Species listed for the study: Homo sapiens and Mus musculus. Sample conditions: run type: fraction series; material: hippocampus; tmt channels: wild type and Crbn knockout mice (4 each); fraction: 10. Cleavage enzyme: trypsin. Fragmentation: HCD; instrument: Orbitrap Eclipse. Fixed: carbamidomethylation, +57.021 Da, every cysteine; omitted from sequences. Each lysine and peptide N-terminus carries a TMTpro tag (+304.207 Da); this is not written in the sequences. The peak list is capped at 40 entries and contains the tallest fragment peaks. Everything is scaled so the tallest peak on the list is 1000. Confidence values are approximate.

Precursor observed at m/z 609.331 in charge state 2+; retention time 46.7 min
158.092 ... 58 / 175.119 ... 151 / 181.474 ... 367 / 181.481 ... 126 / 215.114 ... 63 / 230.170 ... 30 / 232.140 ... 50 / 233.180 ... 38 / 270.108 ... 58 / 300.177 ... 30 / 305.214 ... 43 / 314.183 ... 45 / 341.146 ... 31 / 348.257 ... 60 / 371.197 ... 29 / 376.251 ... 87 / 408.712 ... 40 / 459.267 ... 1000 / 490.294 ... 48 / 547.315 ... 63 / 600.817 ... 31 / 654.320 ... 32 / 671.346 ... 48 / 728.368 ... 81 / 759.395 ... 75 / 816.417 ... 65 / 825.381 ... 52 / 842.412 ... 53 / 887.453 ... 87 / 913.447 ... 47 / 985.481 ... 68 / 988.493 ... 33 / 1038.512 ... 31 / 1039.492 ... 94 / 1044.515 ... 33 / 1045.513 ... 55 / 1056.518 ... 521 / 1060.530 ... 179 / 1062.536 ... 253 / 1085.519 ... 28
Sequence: ANGPDGAVGR (0.99)
Modifications: only the fixed ones; Formula: C44[13C]7H85N15[15N]2O17; Monoisotopic mass: 1216.6485 Da; Backbone bonds with an ion: 8 of 9; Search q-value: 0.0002; Protein match: Ras-related protein Rab-27A (Rab27a, Q9ERI2); Taxon: Mus musculus; Residues the ladder does not order: P4-D5
What each peak is:
- 175.119: y1
- 232.140: y2
- 459.267: y5
- 671.346: y7
- 728.368: y8
- 842.412: y9
- 376.251: b1
- 490.294: b2
- 547.315: b3
- 759.395: b5
- 816.417: b6
- 887.453: b7
- 158.092: y1-17
- 215.114: y2-17
- 314.183: y3-17
- 654.320: y7-17
- 825.381: y9-17
- 348.257: a1
- 600.817: precursor-17^2+
- 270.108: int. GPD
- 341.146: int. PDGA
- 305.214: cleaved tag